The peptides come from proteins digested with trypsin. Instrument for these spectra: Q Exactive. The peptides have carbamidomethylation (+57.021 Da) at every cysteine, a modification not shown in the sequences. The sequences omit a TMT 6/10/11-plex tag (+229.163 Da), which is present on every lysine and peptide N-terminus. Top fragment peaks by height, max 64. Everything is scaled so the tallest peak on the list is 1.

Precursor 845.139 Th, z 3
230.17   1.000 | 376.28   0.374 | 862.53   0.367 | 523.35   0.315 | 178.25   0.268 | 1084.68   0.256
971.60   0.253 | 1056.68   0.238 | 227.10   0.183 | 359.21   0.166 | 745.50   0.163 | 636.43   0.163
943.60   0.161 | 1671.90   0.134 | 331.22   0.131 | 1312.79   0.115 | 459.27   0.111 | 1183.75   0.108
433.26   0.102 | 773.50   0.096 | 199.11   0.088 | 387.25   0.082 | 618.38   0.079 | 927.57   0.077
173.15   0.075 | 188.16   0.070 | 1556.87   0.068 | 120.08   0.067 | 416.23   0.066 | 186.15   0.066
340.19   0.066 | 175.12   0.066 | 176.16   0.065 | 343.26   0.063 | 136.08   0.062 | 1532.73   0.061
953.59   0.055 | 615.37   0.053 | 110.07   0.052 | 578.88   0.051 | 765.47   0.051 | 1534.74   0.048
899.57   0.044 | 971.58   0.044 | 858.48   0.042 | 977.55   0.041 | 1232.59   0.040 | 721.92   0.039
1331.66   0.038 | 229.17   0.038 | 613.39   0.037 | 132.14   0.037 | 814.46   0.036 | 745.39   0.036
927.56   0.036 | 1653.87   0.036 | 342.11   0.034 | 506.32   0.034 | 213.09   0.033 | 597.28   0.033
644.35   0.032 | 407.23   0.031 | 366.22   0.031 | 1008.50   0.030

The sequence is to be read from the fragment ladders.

Converting the precursor at m/z 845.139 (3+) to neutral mass gives 2532.395 Da.

The y series goes from the C-terminus, and its starting value is water plus a proton (19.018):
y1 376.28: +357.26 = K(+229.16)
y2 523.35: +147.07 = F
y3 636.43: +113.08 = L/I
y4 765.47: +129.04 = E
y5 862.53: +97.06 = P
y6 977.55: +115.02 = D
End of the y ladder to MH+: 1555.85 = a gap (residues unknown)

b ladder as read from the N-terminus, with a proton (1.007) as the base:
b1 359.21: +358.20 = E with the terminal +229.16
b2 416.23: +57.02 = G
b3 773.50: +357.27 = K(+229.16)
b5 971.60: +198.10 = a gap that could be P + T
b6 1084.68: +113.08 = L/I
b7 1183.75: +99.07 = V
b8 1312.79: +129.04 = E
b10 1556.87: +244.08 = a gap that could be D + E, or M(+15.99) + P
b11 1671.90: +115.03 = D

Partial sequence: EGK(198.10 Da)LVE(244.08 Da)DPELFK. I and L are not distinguished.

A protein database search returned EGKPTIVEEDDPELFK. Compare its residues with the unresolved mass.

PT weighs 198.100, for the gap of 198.10.
ED weighs 244.070, for the gap of 244.08.
Calculated mass 2532.393 Da; observed 2532.395 Da.

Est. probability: 99%
Peak labels:
Imm-F 120.08
internal PT 199.11
internal DP 213.09
internal PE 227.10
tag ion 230.17
a1 331.22
internal PEL 340.19
b1 359.21
y1 376.28
b3++ 387.25
b2 416.23
y2-NH3 506.32
y2 523.35
internal GKPT 613.39
y3 636.43
a3 745.50
y4 765.47
b3 773.50
y5 862.53
a5 943.60
b5-H2O 953.59
b5 971.60
y6 977.55
a6 1056.68
b6 1084.68
b7 1183.75
b8 1312.79
b10 1556.87
b11-H2O 1653.87
b11 1671.90